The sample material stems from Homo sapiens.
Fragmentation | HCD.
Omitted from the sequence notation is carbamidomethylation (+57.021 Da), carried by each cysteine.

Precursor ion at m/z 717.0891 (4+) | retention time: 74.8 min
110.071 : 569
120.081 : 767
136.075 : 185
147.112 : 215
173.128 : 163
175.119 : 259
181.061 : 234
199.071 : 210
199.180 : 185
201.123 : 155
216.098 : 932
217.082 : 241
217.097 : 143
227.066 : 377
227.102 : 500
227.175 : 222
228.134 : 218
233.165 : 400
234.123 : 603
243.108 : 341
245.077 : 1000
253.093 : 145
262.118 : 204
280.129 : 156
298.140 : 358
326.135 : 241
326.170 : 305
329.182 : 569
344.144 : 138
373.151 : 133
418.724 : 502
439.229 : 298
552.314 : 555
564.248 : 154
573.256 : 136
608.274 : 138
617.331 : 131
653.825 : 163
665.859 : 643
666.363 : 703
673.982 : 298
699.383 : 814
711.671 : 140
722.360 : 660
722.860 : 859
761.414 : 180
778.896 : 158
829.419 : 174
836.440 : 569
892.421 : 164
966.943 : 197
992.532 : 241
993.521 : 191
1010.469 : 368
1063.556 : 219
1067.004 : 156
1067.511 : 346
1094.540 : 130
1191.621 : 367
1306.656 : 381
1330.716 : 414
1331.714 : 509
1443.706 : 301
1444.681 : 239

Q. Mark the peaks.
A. y1 175.12; y3 439.23; y4 552.31; y5 699.38; y6 836.44; y6^2 418.72; y8 992.53; y9 1063.56; y11 1191.62; y12 1306.66; y12^2 653.83; y13 1443.71; y13^2 722.36; y14^2 778.90; y15^2 829.42; y17^2 966.94; y18^2 1010.47; y18^3 673.98; y19^2 1067.00; y19^3 711.67; b2 245.08; b3 344.14; b2-H2O 227.07; b3-H2O 326.14; a2 217.08; int. LS-CO 173.13; int. LS 201.12; int. VQ 228.13; int. NF-CO 234.12; int. QN 243.11; int. HD 253.09; int. NF 262.12; immonium H 110.07; immonium F 120.08; immonium Y 136.08; y13^2 iso1 722.86; y19^2 iso1 1067.51

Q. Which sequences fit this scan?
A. EDVQNFLSDCTIHDGAAGVHFIYTR
How sure: 99%

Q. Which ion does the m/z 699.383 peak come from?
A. Peak m/z 699.383 -> y5: the last 5 residues (FIYTR), charge 1+.

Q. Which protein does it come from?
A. Heterogeneous nuclear ribonucleoprotein F (HNRNPF, P52597), residues 25 to 49.

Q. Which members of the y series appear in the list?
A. y1, y3, y4, y5, y6, y8, y9, y11, y12, y13, y14, y15, y17, y18 and y19.

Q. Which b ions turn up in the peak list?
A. b2 and b3.